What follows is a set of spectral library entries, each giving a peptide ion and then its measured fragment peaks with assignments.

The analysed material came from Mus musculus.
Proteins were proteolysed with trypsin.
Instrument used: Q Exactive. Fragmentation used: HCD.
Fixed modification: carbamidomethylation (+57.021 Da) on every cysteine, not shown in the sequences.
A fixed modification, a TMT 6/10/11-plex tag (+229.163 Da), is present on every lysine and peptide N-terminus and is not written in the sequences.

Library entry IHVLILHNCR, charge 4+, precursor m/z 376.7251
110.072 999 imm(H)
112.087 30 imm(R-17)
120.081 33
132.077 21
158.092 27 y1-17
166.061 25
173.150 29
175.119 104 y1
176.160 29
178.134 15
185.165 59 internal VL-28
186.153 24
188.160 30
199.181 122 internal LI-28
209.140 13
213.160 50 internal VL
223.155 23 internal LH-28
224.055 15
226.663 170
227.175 35 internal LI
229.167 16
230.170 528 intact tag
234.124 17
237.098 14
240.660 82 b2^2
247.196 14
248.181 103
251.150 46 internal LH
252.109 39 internal HN
275.081 22 internal NC
276.197 18
290.194 94 b3^2
293.629 124 y4^2
315.259 188 a1
318.123 22 y2-17
332.739 25
335.149 65 y2
343.254 339 b1
346.736 27 b4^2
349.243 24
350.171 51 y5^2
358.183 15
365.194 13 internal LHN
386.766 17
395.249 20
406.713 12 y6^2
415.140 24
432.166 55 y3-17
449.192 224 y3
452.318 71 a2
480.313 348 b2
523.344 36
551.386 20 a3
569.224 32 y4-17
579.382 123 b3
586.251 167 y4
594.381 28
595.378 144
597.391 102
682.309 22 y5-17
692.466 61 b4
699.335 126 y5
812.419 36 y6
925.508 12 y7
Confidence: 0.99

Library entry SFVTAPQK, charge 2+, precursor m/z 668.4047
110.072 61
120.081 28 imm(F)
159.092 22
173.150 83
175.119 50
175.156 30
176.160 86
186.153 63
188.160 90
222.390 82
229.167 29
230.170 999 intact tag
247.197 69
248.181 124
258.124 40
289.207 29 a1
301.207 39
317.202 101 b1
330.234 180
358.229 410
376.276 219 y1
401.271 85
429.266 341
433.297 139
436.276 64 a2
444.258 29
447.312 24
464.271 137 b2
520.330 116
535.344 51 a3
563.339 92 b3
587.350 117
601.387 326 y3
607.361 318
609.838 29
615.345 312
620.358 33
635.886 34
646.375 24 b4-18
647.427 23
659.885 24
664.387 145 b4
672.423 86 y4
690.376 25
700.433 43
717.413 44 b5-18
720.445 183
728.429 137
735.424 113 b5
773.472 99 y5
815.462 58
872.538 26 y6
902.490 22
906.524 128
977.565 113
1019.604 21 y7
1036.595 25
1105.614 22
1106.632 42
1161.646 21
1176.644 42
1177.655 156
1178.663 162
1179.667 212
Confidence: 0.99